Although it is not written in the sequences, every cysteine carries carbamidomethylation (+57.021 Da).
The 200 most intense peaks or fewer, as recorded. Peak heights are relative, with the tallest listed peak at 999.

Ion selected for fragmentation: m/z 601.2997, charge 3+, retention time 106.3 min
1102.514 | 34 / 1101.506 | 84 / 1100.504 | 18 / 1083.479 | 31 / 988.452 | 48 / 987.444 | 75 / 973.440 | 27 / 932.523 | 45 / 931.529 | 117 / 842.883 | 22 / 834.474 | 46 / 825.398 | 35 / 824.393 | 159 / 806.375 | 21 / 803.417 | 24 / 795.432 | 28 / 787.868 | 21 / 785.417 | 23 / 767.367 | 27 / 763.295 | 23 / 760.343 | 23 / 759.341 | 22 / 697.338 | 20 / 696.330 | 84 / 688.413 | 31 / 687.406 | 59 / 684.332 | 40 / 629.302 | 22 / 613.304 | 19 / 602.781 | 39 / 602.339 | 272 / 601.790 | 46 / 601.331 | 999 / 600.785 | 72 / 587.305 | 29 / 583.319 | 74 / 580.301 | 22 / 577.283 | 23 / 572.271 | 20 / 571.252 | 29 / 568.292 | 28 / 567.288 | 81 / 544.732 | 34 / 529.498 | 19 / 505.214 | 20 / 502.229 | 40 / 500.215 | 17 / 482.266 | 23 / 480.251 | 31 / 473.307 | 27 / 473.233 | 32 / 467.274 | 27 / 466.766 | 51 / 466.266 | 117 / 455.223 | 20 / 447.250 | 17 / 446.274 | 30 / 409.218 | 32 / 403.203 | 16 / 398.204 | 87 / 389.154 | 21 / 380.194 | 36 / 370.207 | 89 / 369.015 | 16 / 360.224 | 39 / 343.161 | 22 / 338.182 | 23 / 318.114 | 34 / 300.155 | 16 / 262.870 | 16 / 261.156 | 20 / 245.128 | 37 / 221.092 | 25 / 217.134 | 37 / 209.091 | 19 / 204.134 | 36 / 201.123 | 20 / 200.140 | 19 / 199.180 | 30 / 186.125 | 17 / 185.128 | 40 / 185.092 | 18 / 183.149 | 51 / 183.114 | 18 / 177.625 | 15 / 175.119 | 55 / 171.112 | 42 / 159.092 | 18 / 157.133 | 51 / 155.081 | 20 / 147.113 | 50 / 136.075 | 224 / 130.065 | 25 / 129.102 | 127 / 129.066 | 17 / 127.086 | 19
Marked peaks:
m/z 175.119: y1
m/z 338.182: y2
m/z 409.218: y3
m/z 480.251: y4
m/z 567.288: y5
m/z 696.330: y6
m/z 767.367: y7
m/z 824.393: y8
m/z 987.444: y9
m/z 185.128: b2
m/z 300.155: b3
m/z 502.229: b5
m/z 806.375: y8-H2O
m/z 684.332: b7-H2O
m/z 157.133: a2
m/z 318.114: ADM internal
m/z 403.203: MAIS internal
m/z 136.075: immonium Y
m/z 568.292: y5 M+1
m/z 697.338: y6 M+1
m/z 825.398: y8 M+1
m/z 988.452: y9 M+1
Proposed peptides:
  IADMAISIYGAESAAYR (almost certain, 99%)
Modifications: none | Elemental formula: C79H124N20O26S | Mass error: +3.1 ppm | Matched intensity: 24% | Backbone bonds with an ion: 12 of 16 | Precursor neutral mass: 1800.877 Da | Order not fixed by the main ion series: I1-A2, M4-A5, I6-I8

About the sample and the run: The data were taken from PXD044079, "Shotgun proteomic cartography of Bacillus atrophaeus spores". The material is from Bacillus atrophaeus ATCC 9372. Recorded for this sample: strain: ATCC 9372; material: spores; extract: SDS-PAGE single band, trypsin digest. Protease for the digest: trypsin. For these measurements the instrument was Q Exactive HF.